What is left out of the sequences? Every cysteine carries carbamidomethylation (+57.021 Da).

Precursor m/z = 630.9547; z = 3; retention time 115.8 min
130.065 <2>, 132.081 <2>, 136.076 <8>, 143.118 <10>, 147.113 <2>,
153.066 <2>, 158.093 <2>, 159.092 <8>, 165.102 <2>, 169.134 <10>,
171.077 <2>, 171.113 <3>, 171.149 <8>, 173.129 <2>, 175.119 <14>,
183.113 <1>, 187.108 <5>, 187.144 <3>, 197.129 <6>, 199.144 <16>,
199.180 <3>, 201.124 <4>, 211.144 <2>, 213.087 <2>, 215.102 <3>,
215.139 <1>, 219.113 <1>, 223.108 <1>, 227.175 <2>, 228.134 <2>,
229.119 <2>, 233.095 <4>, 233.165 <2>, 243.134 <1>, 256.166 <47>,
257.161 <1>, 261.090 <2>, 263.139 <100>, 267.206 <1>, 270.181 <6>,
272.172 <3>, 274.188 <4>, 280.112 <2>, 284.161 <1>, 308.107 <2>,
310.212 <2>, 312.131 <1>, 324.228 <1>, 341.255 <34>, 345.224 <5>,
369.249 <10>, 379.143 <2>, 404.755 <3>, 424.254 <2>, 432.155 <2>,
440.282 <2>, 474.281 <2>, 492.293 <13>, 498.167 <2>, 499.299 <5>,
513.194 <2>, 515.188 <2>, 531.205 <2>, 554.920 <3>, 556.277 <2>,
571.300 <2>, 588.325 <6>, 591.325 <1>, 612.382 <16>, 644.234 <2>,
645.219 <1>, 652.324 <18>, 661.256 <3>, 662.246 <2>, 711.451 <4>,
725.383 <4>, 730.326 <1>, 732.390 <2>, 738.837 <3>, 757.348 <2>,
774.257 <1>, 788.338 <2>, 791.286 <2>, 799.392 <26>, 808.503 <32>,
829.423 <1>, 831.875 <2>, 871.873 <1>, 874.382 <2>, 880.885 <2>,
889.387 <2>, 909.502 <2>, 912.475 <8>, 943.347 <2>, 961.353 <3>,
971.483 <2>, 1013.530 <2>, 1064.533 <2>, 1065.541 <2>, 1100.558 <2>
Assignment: MEGNTEESTLFCFAVR
How sure: very likely
Alternatives: none found
PTMs: only the fixed ones
Precursor mass error: +7.1 ppm
Backbone bonds with an ion: 12 of 15
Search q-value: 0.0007
Ion assignments:
158.093: y1-17
175.119: y1
233.095: a2
257.161: y2-17
261.090: b2
274.188: y2
345.224: y3
379.143: int(CFA)
432.155: b4
474.281: y4-18
492.293: y4
515.188: b5-18
644.234: b6-18
645.219: b6-17
652.324: y5
662.246: b6
774.257: b7-17
791.286: b7
799.392: y6
912.475: y7
961.353: b9-18
1013.530: y8
1100.558: y9

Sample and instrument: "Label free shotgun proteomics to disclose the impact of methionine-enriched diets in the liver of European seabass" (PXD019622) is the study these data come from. The sample was obtained from Dicentrarchus labrax. European seabass juveniles were fed plant-based diets with four dietary methionine levels (0.77%, 1%, 1.36% and 1.66% w/w; 1% is the reference diet) for 85 days in triplicate tanks. Liver proteomes of three fish per tank (nine per diet) were compared by label-free shotgun proteomics to assess the hepatic response to methionine supplementation. Proteolytic enzyme: trypsin. Which instrument? Q Exactive.